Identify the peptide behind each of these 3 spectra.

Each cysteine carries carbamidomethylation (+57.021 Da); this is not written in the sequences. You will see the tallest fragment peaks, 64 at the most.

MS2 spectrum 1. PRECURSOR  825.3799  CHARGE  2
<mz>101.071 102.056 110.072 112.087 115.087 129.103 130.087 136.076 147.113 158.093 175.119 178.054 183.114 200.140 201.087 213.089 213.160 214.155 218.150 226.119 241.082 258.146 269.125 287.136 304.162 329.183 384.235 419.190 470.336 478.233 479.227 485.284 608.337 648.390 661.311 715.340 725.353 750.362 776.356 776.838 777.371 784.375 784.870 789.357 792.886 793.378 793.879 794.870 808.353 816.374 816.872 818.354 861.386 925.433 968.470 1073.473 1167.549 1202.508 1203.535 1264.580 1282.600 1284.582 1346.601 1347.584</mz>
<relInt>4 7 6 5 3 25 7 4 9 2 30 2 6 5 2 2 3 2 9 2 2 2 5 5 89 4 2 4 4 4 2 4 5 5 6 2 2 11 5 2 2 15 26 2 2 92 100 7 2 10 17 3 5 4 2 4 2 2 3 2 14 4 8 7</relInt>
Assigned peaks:
793.88  precursor-CH4SO 2+ M+1
793.38  precursor-CH4SO 2+
304.16  y(2)
175.12  y(1)
816.87  precursor-NH3 2+
1282.60  b(11)-CH4SO
816.37  precursor-H2O 2+
1346.60  b(11)
102.06  imm E
661.31  y(5)
200.14  a(2)
287.14  y(2)-NH3
112.09  imm R-NH3
861.39  y(7)
419.19  y(3)
101.07  a(1)
925.43  b(8)-CH4SO
1073.47  y(9)-CH4SO
158.09  y(1)-NH3
789.36  b(6)
384.24  b(3)
725.35  b(6)-CH4SO
Plausible peptides: {"QVREM[Oxidation]EAELEDER": 0.99}

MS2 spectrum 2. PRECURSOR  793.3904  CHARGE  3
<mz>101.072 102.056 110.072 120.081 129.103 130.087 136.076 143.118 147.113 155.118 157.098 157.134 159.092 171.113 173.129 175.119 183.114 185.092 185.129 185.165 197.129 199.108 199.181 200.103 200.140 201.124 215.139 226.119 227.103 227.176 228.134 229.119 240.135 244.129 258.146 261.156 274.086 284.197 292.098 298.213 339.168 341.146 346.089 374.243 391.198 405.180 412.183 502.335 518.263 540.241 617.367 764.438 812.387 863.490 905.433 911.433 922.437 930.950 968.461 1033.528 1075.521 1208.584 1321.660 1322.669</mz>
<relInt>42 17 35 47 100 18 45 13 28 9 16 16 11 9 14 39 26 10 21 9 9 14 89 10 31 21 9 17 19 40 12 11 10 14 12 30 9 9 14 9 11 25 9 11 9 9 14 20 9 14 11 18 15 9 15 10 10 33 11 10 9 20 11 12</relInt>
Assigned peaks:
129.10  y(1)-H2O
199.18  a(2)
120.08  imm F
101.07  imm Q
227.18  b(2)
930.95  y(16) 2+
261.16  y(2)
147.11  y(1)
341.15  internal PEN
1208.58  y(10)
502.34  y(4)
130.09  y(1)-NH3
764.44  y(6)
102.06  imm E
244.13  y(2)-NH3
412.18  internal PENA
292.10  internal GSM[Oxidation]
540.24  internal PENAQ
258.15  internal LGS
1322.67  y(11) M+1
374.24  y(3)
617.37  y(5)
1321.66  y(11)
922.44  y(16)-NH3 2+
240.14  internal LGS-H2O
911.43  b(9)-H2O
405.18  internal LGSM[Oxidation]
274.09  internal GSM[Oxidation]-H2O
1075.52  y(9)-H2O
391.20  internal FDK
518.26  b(5)
863.49  y(7)
284.20  b(3)
346.09  internal DDD
Plausible peptides: {"LLGSM[Oxidation]PENAQIDDDVFDKINK": 0.99}

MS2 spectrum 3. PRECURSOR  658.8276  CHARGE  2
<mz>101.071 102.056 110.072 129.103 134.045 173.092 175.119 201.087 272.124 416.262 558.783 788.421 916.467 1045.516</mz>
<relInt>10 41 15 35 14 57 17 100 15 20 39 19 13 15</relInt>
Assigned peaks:
201.09  b(2)
173.09  a(2)
102.06  imm E
558.78  y(9) 2+
416.26  y(3)
788.42  y(6)
175.12  y(1)
272.12  b(3)
1045.52  y(8)
916.47  y(7)
101.07  imm Q
Plausible peptides: {"AEAEQEKDQLR": 0.99}

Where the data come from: SILAC-labeled Huh7.5 cells, biotin labeling, streptavidin pull-down of mixed light/heavy lysates, SDS-PAGE and in-gel trypsin digestion; nanoAcquity C18 60 min gradient, Q Exactive DDA top15 HCD. Sample conditions: organism: Homo sapiens; hepatitis C virus; strain: Huh7.5; material: cell lysate streptavidin pull-down; extract: biotinylated proteins, streptavidin enrichment, in-gel trypsin digest. The enzyme used for digestion was trypsin. The fragmentation method was HCD, and the measurements were made on Q Exactive.